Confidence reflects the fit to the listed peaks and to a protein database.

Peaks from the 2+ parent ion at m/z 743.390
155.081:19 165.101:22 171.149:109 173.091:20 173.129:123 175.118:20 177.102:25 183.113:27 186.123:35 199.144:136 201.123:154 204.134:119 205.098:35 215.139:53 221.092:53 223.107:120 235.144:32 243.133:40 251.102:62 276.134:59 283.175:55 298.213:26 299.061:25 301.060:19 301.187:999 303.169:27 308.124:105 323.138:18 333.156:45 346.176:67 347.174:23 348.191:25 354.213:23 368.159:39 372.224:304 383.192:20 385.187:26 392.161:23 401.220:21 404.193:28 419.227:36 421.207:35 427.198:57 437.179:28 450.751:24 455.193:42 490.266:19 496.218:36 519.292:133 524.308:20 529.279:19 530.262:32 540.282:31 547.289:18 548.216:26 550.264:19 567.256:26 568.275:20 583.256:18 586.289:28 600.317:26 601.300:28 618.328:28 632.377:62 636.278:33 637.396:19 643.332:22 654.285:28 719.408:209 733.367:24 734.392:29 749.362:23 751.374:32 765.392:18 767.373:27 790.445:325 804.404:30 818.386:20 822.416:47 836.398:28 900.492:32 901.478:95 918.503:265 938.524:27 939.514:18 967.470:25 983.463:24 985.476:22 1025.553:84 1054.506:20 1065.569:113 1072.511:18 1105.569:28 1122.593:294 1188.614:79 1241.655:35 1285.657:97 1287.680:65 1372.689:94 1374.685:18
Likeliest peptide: ISYGFQASLFAPGK (confidence 99%)
Modified residues: none
Formula: C71H104N16O19
Share of listed intensity explained: 73%
Backbone bonds with an ion: 12 of 13
From protein: Porin (aq_1862, O67714)
Location: 81-94
Precursor neutral mass: 1484.765 Da
Marked peaks: 155.081 (internal-PG); 173.129 (a2); 177.102 (internal-GF-CO); 183.113 (b2-H2O); 186.123 (y2-H2O); 201.123 (b2); 204.134 (y2); 205.098 (internal-GF); 221.092 (internal-YG); 223.107 (internal-SY-CO); 251.102 (internal-SY); 276.134 (internal-FQ); 283.175 (y3-H2O); 301.187 (y3); 308.124 (internal-SYG); 333.156 (internal-GFQ); 346.176 (b3-H2O); 347.174 (internal-FQA); 348.191 (internal-SLF); 354.213 (y4-H2O); 368.159 (internal-YGF); 372.224 (y4); 404.193 (internal-GFQA); 419.227 (internal-ASLF); 421.207 (b4); 450.751 (y9-H2O^2); 455.193 (internal-SYGF); 496.218 (internal-YGFQ); 519.292 (y5); 540.282 (a5); 550.264 (b5-H2O); 568.275 (b5); 632.377 (y6); 643.332 (y12^2); 719.408 (y7); 749.362 (b7-H2O); 767.373 (b7); 790.445 (y8); 836.398 (b8-H2O); 900.492 (y9-H2O); 901.478 (y9-NH3); 918.503 (y9); 1065.569 (y10); 1105.569 (y11-NH3); 1122.593 (y11); 1285.657 (y12); 1372.689 (y13)

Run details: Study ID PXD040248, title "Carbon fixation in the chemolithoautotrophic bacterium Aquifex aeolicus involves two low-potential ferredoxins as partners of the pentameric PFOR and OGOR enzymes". The specimen is from Aquifex aeolicus. Peptides were produced with trypsin as the protease. Spectra from Q Exactive, fragmentation method HCD.